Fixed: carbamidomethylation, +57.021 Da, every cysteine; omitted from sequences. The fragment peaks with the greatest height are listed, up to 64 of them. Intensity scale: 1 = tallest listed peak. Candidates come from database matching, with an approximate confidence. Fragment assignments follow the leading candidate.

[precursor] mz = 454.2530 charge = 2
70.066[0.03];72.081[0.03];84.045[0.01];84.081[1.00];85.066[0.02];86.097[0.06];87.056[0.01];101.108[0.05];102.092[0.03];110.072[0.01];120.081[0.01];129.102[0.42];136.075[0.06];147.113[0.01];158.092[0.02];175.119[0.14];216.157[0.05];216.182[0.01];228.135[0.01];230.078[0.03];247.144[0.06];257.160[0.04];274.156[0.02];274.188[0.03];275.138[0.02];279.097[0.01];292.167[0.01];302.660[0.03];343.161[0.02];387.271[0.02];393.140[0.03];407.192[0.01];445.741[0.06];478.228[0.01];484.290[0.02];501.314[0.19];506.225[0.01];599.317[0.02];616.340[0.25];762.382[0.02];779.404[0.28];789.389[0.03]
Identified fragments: 175.119 -> y1 +R, 274.188 -> y2 +V, 387.271 -> y3 +I, 501.314 -> y4 +N, 616.340 -> y5 +D, 779.404 -> y6 +Y, 292.167 -> b2 +KY, 407.192 -> b3 +D, 158.092 -> y1-NH3, 257.160 -> y2-NH3, 484.290 -> y4-NH3, 599.317 -> y5-NH3, 762.382 -> y6-NH3, 274.156 -> b2-H2O, 275.138 -> b2-NH3, 101.108 -> a1, 445.741 -> p-NH3(2+), 228.135 -> int(NI), 230.078 -> int(DN), 279.097 -> int(YD), 343.161 -> int(DNI), 393.140 -> int(YDN), 506.225 -> int(YDNI), 72.081 -> Imm-V, 84.081 -> Imm-K-NH3, 86.097 -> Imm-L/I, 87.056 -> Imm-N, 136.075 -> Imm-Y
Candidate sequences: {"KYDNIVR": 0.99}
Theoretical neutral mass: 906.4923 Da; Intensity explained: 77%; Bonds covered: 6 of 6; Source protein: Calpain (EmuJ_000719700, A0A068YBR8); Location: 83-89; Precursor neutral mass: 906.491 Da

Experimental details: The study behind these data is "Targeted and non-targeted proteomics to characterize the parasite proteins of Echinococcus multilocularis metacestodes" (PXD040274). Taxon: Echinococcus multilocularis. The sample: material: metacestode vesicle tissue; method: nanoLC C18, Q Exactive, data-dependent label-free. Digested with trypsin. Fragmentation: HCD.